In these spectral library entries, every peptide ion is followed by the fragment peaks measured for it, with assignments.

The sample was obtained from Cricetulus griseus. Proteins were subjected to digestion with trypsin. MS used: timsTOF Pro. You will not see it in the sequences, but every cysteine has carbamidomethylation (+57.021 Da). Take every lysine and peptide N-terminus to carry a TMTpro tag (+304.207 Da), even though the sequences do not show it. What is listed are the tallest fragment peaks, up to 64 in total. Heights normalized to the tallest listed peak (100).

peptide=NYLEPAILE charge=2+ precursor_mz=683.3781
1. 115.088; 3
2. 119.050; 3
3. 136.077; 33 <imm Y>
4. 141.103; 40
5. 142.097; 3
6. 149.067; 6
7. 157.136; 8
8. 159.090; 4
9. 162.091; 3
10. 169.103; 28
11. 201.124; 6
12. 227.099; 2
13. 239.069; 5
14. 253.244; 62
15. 255.252; 83
16. 259.263; 70
17. 263.276; 61
18. 265.283; 82
19. 277.158; 4
20. 286.149; 2
21. 295.123; 14
22. 303.178; 3
23. 339.192; 9
24. 345.285; 7
25. 348.208; 5
26. 357.271; 2
27. 408.735; 3
28. 419.259; 15 <b1>
29. 451.030; 2
30. 460.052; 3
31. 461.505; 3
32. 533.322; 3
33. 554.326; 9 <a2>
34. 565.301; 3 <b2-NH3>
35. 581.343; 2
36. 582.320; 45 <b2>
37. 590.380; 2
38. 599.316; 2
39. 603.338; 3
40. 614.382; 3
41. 648.360; 2
42. 667.407; 11 <a3>
43. 675.359; 3
44. 694.410; 6
45. 695.402; 52 <b3>
46. 733.025; 2
47. 753.451; 3
48. 759.411; 3
49. 766.460; 3
50. 777.425; 6
51. 796.449; 12 <a4>
52. 823.393; 3
53. 824.447; 100 <b4>
54. 844.426; 3
55. 917.469; 3
56. 921.512; 4 <b5>
57. 937.502; 2
58. 964.543; 5 <a6>
59. 979.544; 2
60. 988.634; 2
61. 992.540; 35 <b6>
62. 1077.650; 4
63. 1105.615; 4 <b7>
64. 1489.381; 3
Confidence: high, 98%

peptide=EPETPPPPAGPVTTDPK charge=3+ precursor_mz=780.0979
1. 136.081; 6
2. 141.074; 6
3. 147.101; 4
4. 155.082; 18
5. 167.111; 6
6. 170.137; 9
7. 183.094; 6
8. 185.092; 5
9. 195.113; 6
10. 198.131; 4
11. 203.102; 5
12. 213.110; 3
13. 230.175; 5
14. 251.242; 94
15. 255.250; 84
16. 257.257; 92
17. 261.272; 100
18. 265.282; 88
19. 267.290; 98
20. 285.156; 3
21. 301.238; 3
22. 337.259; 13
23. 381.705; 6
24. 432.263; 6
25. 434.257; 26 <b1>
26. 451.319; 6 <y1>
27. 455.185; 4
28. 460.256; 10 <internal PPPPA>
29. 478.759; 5
30. 517.280; 5
31. 519.288; 7 <internal PPAGPV>
32. 542.789; 4
33. 547.367; 6
34. 548.372; 90 <y2>
35. 593.348; 3
36. 625.356; 3
37. 632.358; 7 <a3>
38. 639.343; 5
39. 642.344; 7 <b3-H2O>
40. 644.391; 7
41. 660.347; 15 <b3>
42. 663.400; 13 <y3>
43. 713.424; 4
44. 717.369; 15
45. 733.415; 11
46. 743.389; 51 <b4-H2O>
47. 759.402; 4
48. 761.399; 54 <b4>
49. 765.451; 3
50. 789.445; 7 <y13^2>
51. 814.427; 5
52. 836.426; 15
53. 858.455; 9 <b5>
54. 865.492; 25 <y5>
55. 890.416; 4
56. 934.460; 6
57. 992.531; 4
58. 1052.550; 5 <b7>
59. 1061.607; 14 <y7>
60. 1383.812; 45
61. 1480.820; 23 <y12>
62. 1560.861; 14 <y13-NH3>
63. 1592.888; 3
64. 1754.886; 3
Confidence: high, 99%

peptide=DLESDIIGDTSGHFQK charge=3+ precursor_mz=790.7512
1. 110.072; 42 <imm H>
2. 136.075; 2
3. 159.104; 4
4. 167.094; 6
5. 178.082; 6
6. 249.140; 3
7. 253.242; 47
8. 257.256; 48
9. 259.264; 55
10. 261.270; 58
11. 265.284; 100
12. 281.202; 2
13. 283.176; 3
14. 299.151; 3
15. 331.698; 3
16. 358.222; 3
17. 369.196; 2
18. 399.225; 2
19. 401.238; 4
20. 413.189; 2
21. 420.240; 3 <b1>
22. 432.739; 3
23. 498.184; 3
24. 534.248; 2
25. 555.307; 2
26. 579.374; 17 <y2>
27. 596.802; 2
28. 642.341; 2
29. 662.373; 4 <b3>
30. 689.319; 2
31. 703.345; 2
32. 726.441; 17 <y3>
33. 749.397; 3 <b4>
34. 773.445; 2
35. 788.371; 3
36. 800.915; 2
37. 818.457; 2
38. 863.520; 5
39. 864.427; 20 <b5>
40. 873.514; 2
41. 896.439; 3 <b14^2>
42. 920.526; 7 <y5>
43. 934.574; 2
44. 938.460; 4
45. 961.502; 3
46. 977.508; 9 <b6>
47. 1009.656; 2
48. 1065.636; 2
49. 1109.054; 3
50. 1280.656; 3 <y9>
51. 1393.742; 3 <y10>
52. 1437.886; 3
53. 1583.781; 4
54. 1616.814; 15
55. 1643.812; 5
56. 1645.757; 7
57. 1950.970; 7
58. 2191.167; 2
59. 2209.095; 14
60. 2213.113; 9
61. 2215.093; 19
62. 2353.221; 6
63. 2359.917; 3
64. 2370.248; 96 <prec>
Confidence: high, 99%

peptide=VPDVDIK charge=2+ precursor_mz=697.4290
1. 144.087; 3
2. 147.110; 4
3. 151.097; 1
4. 173.152; 1
5. 185.093; 8
6. 186.110; 1
7. 189.110; 1
8. 201.126; 2
9. 213.088; 5
10. 215.142; 1
11. 222.161; 2
12. 231.108; 1
13. 233.158; 3
14. 237.137; 2
15. 239.130; 3
16. 251.250; 83
17. 255.250; 100
18. 259.264; 98
19. 261.270; 92
20. 265.284; 80
21. 295.189; 1
22. 299.192; 2
23. 305.218; 8
24. 333.154; 1
25. 347.300; 4
26. 357.334; 4
27. 373.204; 3
28. 376.289; 12 <a1>
29. 404.285; 24 <b1>
30. 409.292; 1
31. 427.182; 5
32. 451.316; 7 <y1>
33. 472.263; 1
34. 501.352; 1
35. 512.277; 4
36. 540.264; 2
37. 545.331; 1
38. 564.399; 10 <y2>
39. 571.808; 1
40. 607.422; 1
41. 616.362; 9 <b3>
42. 627.326; 1
43. 679.431; 9 <y3>
44. 686.372; 2
45. 715.433; 2 <b4>
46. 761.410; 3
47. 778.498; 6 <y4>
48. 830.459; 10 <b5>
49. 832.443; 4
50. 835.460; 4
51. 893.523; 1 <y5>
52. 943.535; 3 <b6>
53. 972.568; 2 <y6-H2O>
54. 990.580; 36 <y6>
55. 1232.726; 6
56. 1235.729; 1
57. 1236.730; 3
58. 1238.737; 5
59. 1375.848; 6
60. 1393.852; 45 <prec>
Confidence: high, 99%